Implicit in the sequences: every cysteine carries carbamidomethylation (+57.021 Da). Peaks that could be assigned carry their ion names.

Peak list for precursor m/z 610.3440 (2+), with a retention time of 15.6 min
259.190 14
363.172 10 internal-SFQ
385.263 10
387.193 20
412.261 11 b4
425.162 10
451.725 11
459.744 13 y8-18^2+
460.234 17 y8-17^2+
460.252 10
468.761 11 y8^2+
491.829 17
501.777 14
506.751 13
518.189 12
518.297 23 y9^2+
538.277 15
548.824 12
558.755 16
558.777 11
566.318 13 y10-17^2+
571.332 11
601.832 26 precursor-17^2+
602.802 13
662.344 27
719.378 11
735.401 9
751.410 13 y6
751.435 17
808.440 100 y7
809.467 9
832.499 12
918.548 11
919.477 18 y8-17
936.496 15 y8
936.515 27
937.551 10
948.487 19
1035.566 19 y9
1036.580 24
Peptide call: AIVQGNSFQKK
Certainty: 90%
Molecular formula: C54H90N16O16 | Calculated mass: 1218.6721 Da | Matched intensity: 43% | Bond coverage: 4 of 10 | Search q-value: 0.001 | Precursor neutral mass: 1218.673 Da | Stretches of unproven order: A1-I2, N6-K11

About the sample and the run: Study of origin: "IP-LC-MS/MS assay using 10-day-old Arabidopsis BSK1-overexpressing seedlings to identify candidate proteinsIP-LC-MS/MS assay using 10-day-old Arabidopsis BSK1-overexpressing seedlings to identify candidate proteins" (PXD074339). Taxon: Arabidopsis thaliana. The sample: material: seedlings; time: 10 days; extract: anti-GFP immunoprecipitation. Enzymatic digestion was performed using trypsin. MS2 spectra: CID, acquired on timsTOF Pro.